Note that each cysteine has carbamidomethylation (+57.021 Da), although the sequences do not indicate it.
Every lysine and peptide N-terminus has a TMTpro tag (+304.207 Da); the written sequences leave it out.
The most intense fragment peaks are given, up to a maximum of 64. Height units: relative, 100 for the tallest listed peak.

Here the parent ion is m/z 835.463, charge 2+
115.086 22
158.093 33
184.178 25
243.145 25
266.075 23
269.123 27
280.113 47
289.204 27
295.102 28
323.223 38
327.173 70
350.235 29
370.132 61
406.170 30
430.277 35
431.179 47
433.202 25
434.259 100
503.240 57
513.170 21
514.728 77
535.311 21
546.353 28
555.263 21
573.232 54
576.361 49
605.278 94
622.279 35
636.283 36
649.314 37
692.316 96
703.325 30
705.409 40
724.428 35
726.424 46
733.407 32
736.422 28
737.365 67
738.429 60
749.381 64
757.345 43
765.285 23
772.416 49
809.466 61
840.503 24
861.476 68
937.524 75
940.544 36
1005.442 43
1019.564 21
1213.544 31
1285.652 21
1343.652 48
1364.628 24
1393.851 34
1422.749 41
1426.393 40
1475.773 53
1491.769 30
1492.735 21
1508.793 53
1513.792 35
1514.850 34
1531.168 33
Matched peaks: y4 738.429; y5 +A 809.466; y6 +Q 937.524; b1 +E 434.259; b4 +EGL 733.407; b5 +Q 861.476; a2 535.311; a4 705.409
Assignment: EEGLQASAEK
Conf.: fairly high, 90%
Elemental formula: C59[13C]14H122N14[15N]4O25
Backbone bonds with an ion: 4 of 9
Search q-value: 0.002
Species: Homo sapiens
Neutral mass: 1668.911 Da

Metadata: organism=Homo sapiens. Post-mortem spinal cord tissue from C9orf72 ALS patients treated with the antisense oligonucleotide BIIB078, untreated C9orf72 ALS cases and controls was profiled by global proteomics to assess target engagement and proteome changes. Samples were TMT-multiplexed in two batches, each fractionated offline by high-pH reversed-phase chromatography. Experimental condition: run type: fraction series; material: spinal cord tissue; extract: high-pH reversed-phase peptide fraction; fraction: 49. Protein digestion was performed with trypsin. Precursors were fragmented using HCD; instrument: Orbitrap Astral.